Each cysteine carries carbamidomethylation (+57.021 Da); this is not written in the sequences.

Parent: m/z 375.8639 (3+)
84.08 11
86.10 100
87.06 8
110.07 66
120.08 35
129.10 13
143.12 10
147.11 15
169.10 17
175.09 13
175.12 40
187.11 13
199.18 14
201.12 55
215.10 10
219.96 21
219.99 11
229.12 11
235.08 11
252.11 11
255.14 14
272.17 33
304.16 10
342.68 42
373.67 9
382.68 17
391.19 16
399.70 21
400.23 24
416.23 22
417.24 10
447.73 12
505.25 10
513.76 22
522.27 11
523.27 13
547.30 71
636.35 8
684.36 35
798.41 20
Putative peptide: VDLNHFQPR [firm, 99%]
Error: -2.5 ppm | Intensity explained: 74% | Cleavages seen: 8 of 8 | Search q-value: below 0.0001 | Protein: ER membrane protein complex subunit 1 (EMC1, Q9VHY6) | Protein positions: 45-53 | Observed mass: 1124.570 Da | Stretches of unproven order: none
Annotation:
imm. L/I: 86.10
y4: 547.30
imm. H: 110.07
int(DL-CO): 201.12
y5++: 342.68
y1: 175.12
imm. F: 120.08
y5: 684.36
y2: 272.17
y3: 400.23
y8++: 513.76
y6++: 399.70
y6: 798.41
y6-NH3++: 391.19
y2-NH3: 255.14
a2: 187.11
y7-NH3++: 447.73
int(NH): 252.11
int(DL): 229.12
b2: 215.10
y8-NH3++: 505.25
imm. N: 87.06

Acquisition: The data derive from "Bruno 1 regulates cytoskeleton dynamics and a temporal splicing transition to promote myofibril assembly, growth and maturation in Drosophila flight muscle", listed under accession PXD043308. This one is from Drosophila melanogaster. Sample details: material: flight muscle. Enzyme: trypsin. Peptides were fragmented with HCD and the spectra were recorded on Q Exactive HF.